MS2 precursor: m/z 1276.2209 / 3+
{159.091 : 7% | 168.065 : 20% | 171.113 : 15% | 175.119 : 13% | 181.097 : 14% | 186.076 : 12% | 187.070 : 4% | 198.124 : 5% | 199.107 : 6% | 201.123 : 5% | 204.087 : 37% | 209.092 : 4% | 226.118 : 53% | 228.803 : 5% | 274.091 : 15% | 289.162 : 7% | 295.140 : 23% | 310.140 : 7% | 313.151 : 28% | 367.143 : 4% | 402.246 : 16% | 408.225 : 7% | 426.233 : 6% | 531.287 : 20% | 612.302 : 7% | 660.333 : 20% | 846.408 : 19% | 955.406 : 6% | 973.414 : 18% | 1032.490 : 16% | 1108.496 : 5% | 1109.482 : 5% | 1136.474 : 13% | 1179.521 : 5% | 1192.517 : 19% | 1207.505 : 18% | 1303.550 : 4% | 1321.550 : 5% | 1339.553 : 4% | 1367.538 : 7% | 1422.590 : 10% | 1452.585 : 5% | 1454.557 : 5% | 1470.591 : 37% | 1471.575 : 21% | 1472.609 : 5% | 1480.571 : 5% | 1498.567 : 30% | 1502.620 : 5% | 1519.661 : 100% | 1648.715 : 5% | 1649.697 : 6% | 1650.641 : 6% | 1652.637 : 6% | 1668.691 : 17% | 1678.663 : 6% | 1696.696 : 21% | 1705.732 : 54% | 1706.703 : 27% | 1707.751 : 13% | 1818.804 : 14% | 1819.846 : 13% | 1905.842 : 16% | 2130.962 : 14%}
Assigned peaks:
y1+	175.119
y2+	289.162
y3+	402.246
y4+	531.287
y5+	660.333
y6+	846.408
y7+	1032.490
y8+	1192.517
y9+	1321.550
y10+	1422.590
y11+	1519.661
y12+	1648.715
y13+	1705.732
y14+	1818.804
y15+	1905.842
y17+	2130.962
b2+	187.070
b8+	973.414
b9+	1136.474
b10+	1207.505
b11+	1367.538
b12+	1498.567
b14+	1696.696
y9-H2O+	1303.550
y11-NH3+	1502.620
b8-H2O+	955.406
b12-H2O+	1480.571
b14-H2O+	1678.663
a10+	1179.521
a11+	1339.553
a12+	1470.591
a14+	1668.691
internal LG	171.113
internal PT-H2O	181.097
internal PQ-CO	198.124
internal PT	199.107
internal SL	201.123
internal PQ	226.118
internal PQS-H2O	295.140
internal PQS	313.151
internal PQSL	426.233
internal PQSLGE	612.302
imm W	159.091
Ranking: {"EGSDRQWNYAC[+57.0215]MPTPQSLGEPTEC[+57.0215]WWEEINR": "firm"}
Modified residues: carbamidomethylation on C11 and carbamidomethylation on C24
Theoretical neutral mass: 3825.6246 Da
Bonds covered: 22 of 30
Source protein: Dermatopontin (DPT, Q07507)
Protein's organism: Homo sapiens

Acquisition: Sample from Homo sapiens. Peptides were produced with trypsin as the protease. Run on Q Exactive, fragmented with HCD.